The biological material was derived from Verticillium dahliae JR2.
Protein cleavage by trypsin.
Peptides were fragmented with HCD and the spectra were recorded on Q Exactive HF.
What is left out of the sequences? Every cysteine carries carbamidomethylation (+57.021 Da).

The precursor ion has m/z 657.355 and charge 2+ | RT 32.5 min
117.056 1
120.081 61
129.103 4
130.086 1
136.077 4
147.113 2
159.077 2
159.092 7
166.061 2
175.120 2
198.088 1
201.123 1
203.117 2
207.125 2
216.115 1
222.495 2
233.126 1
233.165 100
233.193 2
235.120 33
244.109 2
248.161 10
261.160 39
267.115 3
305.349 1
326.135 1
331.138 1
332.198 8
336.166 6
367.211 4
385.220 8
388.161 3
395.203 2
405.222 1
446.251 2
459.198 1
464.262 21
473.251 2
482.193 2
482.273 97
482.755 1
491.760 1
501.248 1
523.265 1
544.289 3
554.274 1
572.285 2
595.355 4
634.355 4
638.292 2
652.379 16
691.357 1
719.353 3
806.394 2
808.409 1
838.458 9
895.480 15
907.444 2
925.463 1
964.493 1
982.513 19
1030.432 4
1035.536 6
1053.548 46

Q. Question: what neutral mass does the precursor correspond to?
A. 1312.695 Da, which is the difference m/z − 1.00728 multiplied by 2.

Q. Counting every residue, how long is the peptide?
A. 12 residues long.

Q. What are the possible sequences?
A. FIASGWGIPHTK (99%)

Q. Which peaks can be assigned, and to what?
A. y1 147.113, y2 248.161, y3 385.220, y4 482.273, y5 595.355, y6 652.379, y7 838.458, y8 895.480, y9 982.513, y9++ 491.760, y10 1053.548, b2 261.160, b3 332.198, b7 719.353, y1-H2O 129.103, y1-NH3 130.086, y3-H2O 367.211, y4-H2O 464.262, y9-H2O 964.493, y9-H2O++ 482.755, y10-H2O 1035.536, a2 233.165, a7 691.357, internal-AS 159.077, internal-PH-CO 207.125, internal-GW-CO 216.115, internal-PH 235.120, internal-GW 244.109, internal-SGW 331.138, internal-PHT 336.166, internal-SGWG 388.161, internal-GIPH 405.222, imm F 120.081, imm W 159.092

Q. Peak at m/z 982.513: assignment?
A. m/z 982.513 corresponds to y9, i.e. the last 9 residues (SGWGIPHTK), charge 1+.

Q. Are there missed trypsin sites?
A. Zero missed sites.

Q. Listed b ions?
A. b2, b3 and b7.

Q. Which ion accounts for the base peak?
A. The ion a2 accounts for m/z 233.165: the first 2 residues (FI), charge 1+, minus CO.